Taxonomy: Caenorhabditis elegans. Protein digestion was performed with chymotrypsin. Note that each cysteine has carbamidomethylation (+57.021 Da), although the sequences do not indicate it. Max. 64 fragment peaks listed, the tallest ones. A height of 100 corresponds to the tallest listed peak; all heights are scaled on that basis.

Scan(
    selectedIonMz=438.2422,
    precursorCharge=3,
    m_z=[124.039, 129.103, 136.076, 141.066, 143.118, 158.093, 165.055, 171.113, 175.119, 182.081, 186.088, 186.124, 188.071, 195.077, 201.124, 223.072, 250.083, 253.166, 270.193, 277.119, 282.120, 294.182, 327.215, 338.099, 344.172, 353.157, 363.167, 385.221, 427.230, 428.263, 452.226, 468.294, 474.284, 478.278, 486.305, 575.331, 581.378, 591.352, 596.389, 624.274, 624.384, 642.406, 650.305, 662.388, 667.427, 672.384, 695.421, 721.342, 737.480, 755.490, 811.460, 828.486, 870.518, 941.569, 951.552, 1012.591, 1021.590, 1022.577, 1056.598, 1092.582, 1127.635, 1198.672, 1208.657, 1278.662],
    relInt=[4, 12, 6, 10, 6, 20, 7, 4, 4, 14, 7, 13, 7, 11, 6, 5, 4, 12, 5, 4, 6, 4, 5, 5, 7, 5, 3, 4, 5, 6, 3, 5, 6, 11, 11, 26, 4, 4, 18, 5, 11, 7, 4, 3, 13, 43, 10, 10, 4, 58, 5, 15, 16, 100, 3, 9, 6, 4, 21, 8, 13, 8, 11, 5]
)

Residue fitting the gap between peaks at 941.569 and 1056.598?
Peak-to-peak difference 115.029; matches aspartate (D), residue mass 115.027.

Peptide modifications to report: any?
No, none.

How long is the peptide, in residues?
Its length is 11 residues.

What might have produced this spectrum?
1) NAADIRPTIRW | 0.99

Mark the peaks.
* 158.093 = a2
* 186.088 = b2
* 344.172 = y2-NH3
* 385.221 = int. DIR
* 468.294 = int. IRPT
* 474.284 = y3
* 575.331 = y4
* 672.384 = y5
* 811.460 = y6-NH3
* 828.486 = y6
* 941.569 = y7
* 1056.598 = y8
* 1127.635 = y9
* 1198.672 = y10